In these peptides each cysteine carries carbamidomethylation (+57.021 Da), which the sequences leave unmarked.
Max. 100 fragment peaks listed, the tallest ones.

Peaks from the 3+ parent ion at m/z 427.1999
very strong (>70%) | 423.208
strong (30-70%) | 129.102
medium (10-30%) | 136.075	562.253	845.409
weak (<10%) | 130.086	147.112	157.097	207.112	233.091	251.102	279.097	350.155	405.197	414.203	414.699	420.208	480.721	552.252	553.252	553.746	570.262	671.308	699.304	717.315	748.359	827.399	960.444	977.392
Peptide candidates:
  GVYDPGRDGSEK (0.99)
PTMs: none; Theoretical neutral mass: 1278.5840 Da; Intensity explained: 89%
Explained peaks:
129.102,a2
130.086,y1-NH3
136.075,imm Y
147.112,y1
157.097,b2
251.102,int YD-CO
279.097,int YD
414.203,y8-H2O++
414.699,y8-NH3++
420.208,y4
423.208,y8++
480.721,y9++
553.252,y10-H2O++
562.253,y10++
570.262,int PGRDGS
748.359,y7
827.399,y8-H2O
845.409,y8
960.444,y9

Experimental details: The sample analysed here came from Homo sapiens. Proteins were subjected to digestion with trypsin. How were the ions fragmented? By HCD.